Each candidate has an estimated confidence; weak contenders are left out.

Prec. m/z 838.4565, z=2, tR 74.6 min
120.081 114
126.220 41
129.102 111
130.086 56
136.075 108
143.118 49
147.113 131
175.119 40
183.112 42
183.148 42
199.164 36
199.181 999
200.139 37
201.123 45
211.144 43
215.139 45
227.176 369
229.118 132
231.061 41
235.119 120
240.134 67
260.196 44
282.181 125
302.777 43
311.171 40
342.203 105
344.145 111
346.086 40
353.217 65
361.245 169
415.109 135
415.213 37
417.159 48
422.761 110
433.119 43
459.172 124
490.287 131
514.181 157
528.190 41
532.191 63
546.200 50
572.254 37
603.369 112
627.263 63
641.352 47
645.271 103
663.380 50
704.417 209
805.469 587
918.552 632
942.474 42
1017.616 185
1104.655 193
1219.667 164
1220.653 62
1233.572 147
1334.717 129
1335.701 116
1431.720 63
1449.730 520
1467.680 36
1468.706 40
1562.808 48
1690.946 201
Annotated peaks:
129.102,y(1)-H2O
130.086,y(1)-NH3
147.113,y(1)
199.181,a(2)
201.123,internal LD-CO
215.139,internal IT
227.176,b(2)
229.118,internal LD
231.061,internal DD
260.196,y(2)
342.203,b(3)
344.145,internal LDD
346.086,internal DDD
361.245,y(3)
417.159,internal DDSV
433.119,internal DDDS
459.172,internal LDDD
490.287,y(4)
572.254,b(5)
603.369,y(5)
704.417,y(6)
805.469,y(7)
918.552,y(8)
1017.616,y(9)
1104.655,y(10)
1219.667,y(11)
1334.717,y(12)
1431.720,y(13)-H2O
1449.730,y(13)
1562.808,y(14)
Call: ILDDDSVITTLETLK
Reliability: 99%
Not ruled out: none found
PTMs: none
Formula: C73H126N16O28
Backbone bonds with an ion: 14 of 14
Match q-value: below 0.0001
Source protein: Dynein heavy chain, cytoplasmic (Dhc64C, P37276)
Position in protein: 3746-3760
Protein's organism: Drosophila melanogaster
Order taken from the database: none

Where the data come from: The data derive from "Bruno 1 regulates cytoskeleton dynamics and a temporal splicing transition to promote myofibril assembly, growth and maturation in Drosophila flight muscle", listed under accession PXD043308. The sample was taken from Drosophila melanogaster. Recorded for this sample: material: flight muscle. The protein sample was treated with trypsin for digestion. Spectra were recorded on Q Exactive HF using HCD fragmentation.